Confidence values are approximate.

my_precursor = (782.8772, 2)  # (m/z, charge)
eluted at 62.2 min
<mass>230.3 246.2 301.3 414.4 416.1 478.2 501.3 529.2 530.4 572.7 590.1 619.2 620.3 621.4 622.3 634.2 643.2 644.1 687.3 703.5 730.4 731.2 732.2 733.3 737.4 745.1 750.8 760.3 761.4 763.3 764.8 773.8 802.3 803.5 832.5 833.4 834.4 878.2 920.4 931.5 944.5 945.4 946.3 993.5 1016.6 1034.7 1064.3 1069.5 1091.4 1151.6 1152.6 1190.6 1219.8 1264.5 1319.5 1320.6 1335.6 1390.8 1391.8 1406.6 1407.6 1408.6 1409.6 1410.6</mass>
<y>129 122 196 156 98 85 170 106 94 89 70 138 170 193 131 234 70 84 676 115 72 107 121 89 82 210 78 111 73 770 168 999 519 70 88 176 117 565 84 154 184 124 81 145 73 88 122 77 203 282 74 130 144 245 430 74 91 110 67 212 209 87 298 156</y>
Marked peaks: 246.2 -> y(2) +AR, 634.2 -> y(5) +C(+57.02)VE, 763.3 -> y(6) +E, 878.2 -> y(7) +D, 993.5 -> y(8) +D, 1064.3 -> y(9) +A, 1151.6 -> y(10) +S, 1264.5 -> y(11) +L, 301.3 -> b(1) +(+229.16)-A, 414.4 -> b(2) +L, 501.3 -> b(3) +S, 687.3 -> b(5) +AD, 802.3 -> b(6) +D, 931.5 -> b(7) +E, 1091.4 -> b(8) +C(+57.02), 1190.6 -> b(9) +V, 1319.5 -> b(10) +E, 1390.8 -> b(11) +A, 773.8 -> precursor-H2O++, 803.5 -> b(6) iso1, 1152.6 -> y(10) iso1, 1320.6 -> b(10) iso1, 1391.8 -> b(11) iso1
Proposed sequence: (+229.16)-ALSADDEC(+57.02)VEAR (prob. 99%)
Precursor mass error: -0.2 ppm
Intensity explained: 57%
Bond coverage: 11 of 11
From protein: Intraflagellar transport protein 88 (PAPYR_3889, A0ABQ8UNH2)
Position in protein: 328-339
Organism: Paratrimastix pyriformis
Measured neutral mass: 1563.740 Da
Stretches of unproven order: none

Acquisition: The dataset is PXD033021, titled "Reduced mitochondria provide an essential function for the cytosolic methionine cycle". organism=Paratrimastix pyriformis. Experimental condition: material: cells; tmt channels: differential centrifugation subcellular fractions (LOPIT). The protease here was trypsin. Instrument: Orbitrap Fusion, CID. Low-resolution MS/MS; allow 0.5 m/z on fragment masses.